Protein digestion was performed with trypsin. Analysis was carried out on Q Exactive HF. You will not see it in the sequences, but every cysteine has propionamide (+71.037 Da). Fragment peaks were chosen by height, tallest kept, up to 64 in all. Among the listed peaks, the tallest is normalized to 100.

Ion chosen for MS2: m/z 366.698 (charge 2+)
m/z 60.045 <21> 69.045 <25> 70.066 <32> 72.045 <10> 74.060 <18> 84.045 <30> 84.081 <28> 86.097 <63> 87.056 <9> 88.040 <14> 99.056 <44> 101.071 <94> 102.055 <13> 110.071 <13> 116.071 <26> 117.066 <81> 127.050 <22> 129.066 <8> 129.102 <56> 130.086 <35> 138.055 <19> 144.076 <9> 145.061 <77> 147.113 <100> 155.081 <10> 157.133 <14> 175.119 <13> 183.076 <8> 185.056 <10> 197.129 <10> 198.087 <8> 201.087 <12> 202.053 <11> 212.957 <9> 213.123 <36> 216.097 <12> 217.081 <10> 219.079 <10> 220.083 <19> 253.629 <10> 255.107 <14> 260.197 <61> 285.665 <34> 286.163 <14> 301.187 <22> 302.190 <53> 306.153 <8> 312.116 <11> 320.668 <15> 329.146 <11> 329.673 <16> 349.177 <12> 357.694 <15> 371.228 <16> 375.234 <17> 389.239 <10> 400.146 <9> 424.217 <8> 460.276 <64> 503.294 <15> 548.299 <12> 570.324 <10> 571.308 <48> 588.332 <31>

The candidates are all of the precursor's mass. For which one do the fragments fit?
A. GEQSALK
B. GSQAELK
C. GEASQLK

B.

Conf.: confident, 98%
Marked peaks:
y1	147.113
y2	260.197
y3	389.239
y4	460.276
y5	588.332
b2	145.061
y1-H2O	129.102
y1-NH3	130.086
y3-H2O	371.228
y5-H2O	570.324
y5-NH3	571.308
y5-H2O^2	285.665
y6-NH3^2	329.673
b2-H2O	127.050
b3-H2O	255.107
a2	117.066
precursor-H2O^2	357.694
int(AE-H2O)	183.076
int(SQ-H2O)	198.087
int(AE)	201.087
int(SQ)	216.097
int(QAE)	329.146
Imm-S	60.045
Imm-E-H2O	84.045
Imm-K-NH3	84.081
Imm-L/I	86.097
Imm-Q	101.071
Imm-E	102.055